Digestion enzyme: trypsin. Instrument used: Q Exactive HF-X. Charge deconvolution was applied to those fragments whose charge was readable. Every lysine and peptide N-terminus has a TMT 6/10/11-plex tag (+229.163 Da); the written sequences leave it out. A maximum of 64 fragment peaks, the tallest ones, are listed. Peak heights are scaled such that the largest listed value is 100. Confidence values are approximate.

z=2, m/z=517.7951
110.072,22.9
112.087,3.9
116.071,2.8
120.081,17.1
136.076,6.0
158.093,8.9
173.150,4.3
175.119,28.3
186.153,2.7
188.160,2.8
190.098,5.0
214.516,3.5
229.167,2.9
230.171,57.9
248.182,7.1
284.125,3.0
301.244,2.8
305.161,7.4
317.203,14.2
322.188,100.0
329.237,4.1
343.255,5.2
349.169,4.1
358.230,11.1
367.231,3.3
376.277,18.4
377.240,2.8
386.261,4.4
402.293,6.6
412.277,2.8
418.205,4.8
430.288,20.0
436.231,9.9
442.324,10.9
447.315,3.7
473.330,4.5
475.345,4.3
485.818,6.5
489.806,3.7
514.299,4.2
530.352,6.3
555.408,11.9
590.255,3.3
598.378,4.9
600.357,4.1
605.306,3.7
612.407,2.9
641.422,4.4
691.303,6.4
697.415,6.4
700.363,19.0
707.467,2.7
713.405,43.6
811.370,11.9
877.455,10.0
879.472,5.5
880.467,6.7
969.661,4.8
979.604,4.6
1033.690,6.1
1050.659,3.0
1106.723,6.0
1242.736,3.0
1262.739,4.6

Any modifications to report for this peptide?
No modification to report.

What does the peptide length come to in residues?
Residues: 7.

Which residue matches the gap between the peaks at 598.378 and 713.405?
The two peaks differ by 115.027; this matches aspartate (D), residue mass 115.027.

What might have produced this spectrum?
SLPADFR, 0.90

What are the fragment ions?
[(175.12, "y1"), (322.19, "y2"), (605.31, "y5"), (317.20, "b1"), (430.29, "b2"), (598.38, "b4"), (713.41, "b5"), (158.09, "y1-NH3"), (305.16, "y2-NH3"), (412.28, "b2-H2O"), (402.29, "a2"), (284.13, "PAD internal"), (112.09, "Imm-R-NH3"), (120.08, "Imm-F"), (230.17, "cleaved tag")]

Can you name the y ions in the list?
y1, y2 and y5.